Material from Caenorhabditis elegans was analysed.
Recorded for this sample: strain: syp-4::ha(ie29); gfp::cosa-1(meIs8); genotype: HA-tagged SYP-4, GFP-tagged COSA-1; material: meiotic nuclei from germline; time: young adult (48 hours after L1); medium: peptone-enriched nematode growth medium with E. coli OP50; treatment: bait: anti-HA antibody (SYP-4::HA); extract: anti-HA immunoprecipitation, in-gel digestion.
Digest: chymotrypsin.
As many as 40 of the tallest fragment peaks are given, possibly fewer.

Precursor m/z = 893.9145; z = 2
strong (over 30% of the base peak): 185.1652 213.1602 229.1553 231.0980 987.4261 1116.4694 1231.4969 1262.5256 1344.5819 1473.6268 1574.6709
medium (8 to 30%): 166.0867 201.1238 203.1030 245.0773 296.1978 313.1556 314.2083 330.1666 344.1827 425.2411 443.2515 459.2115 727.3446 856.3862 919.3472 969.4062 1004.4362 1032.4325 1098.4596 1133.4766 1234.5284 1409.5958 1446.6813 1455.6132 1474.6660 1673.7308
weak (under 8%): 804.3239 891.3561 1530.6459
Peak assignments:
y1 +F	166.09
y2 +F	313.16
y5 +REE	727.34
y6 +E	856.39
y7 +M	987.43
y8 +E	1116.47
y9 +D	1231.50
y10 +L	1344.58
y11 +E	1473.63
y12 +T	1574.67
y13 +V	1673.73
b2 +IV	213.16
b3 +T	314.21
b4 +E	443.25
b12	1474.67
y8-H2O	1098.46
y11-H2O	1455.61
b3-H2O	296.20
b4-H2O	425.24
a2	185.17
a12	1446.68
internal VT	201.12
internal TE-CO	203.10
internal TE	231.10
internal DE	245.08
internal VTE	330.17
internal TEL	344.18
internal TELD	459.21
Rank 1: IVTELDEMEREEFF
Confidence in the match: 99%
Modifications: none; Precursor error: +0.7 ppm; Explained intensity: 82%; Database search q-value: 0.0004; Protein: V-type proton ATPase subunit D (vha-14, P34462); Residues: 189-202; Observed mass: 1785.814 Da; Stretches of unproven order: R10-E12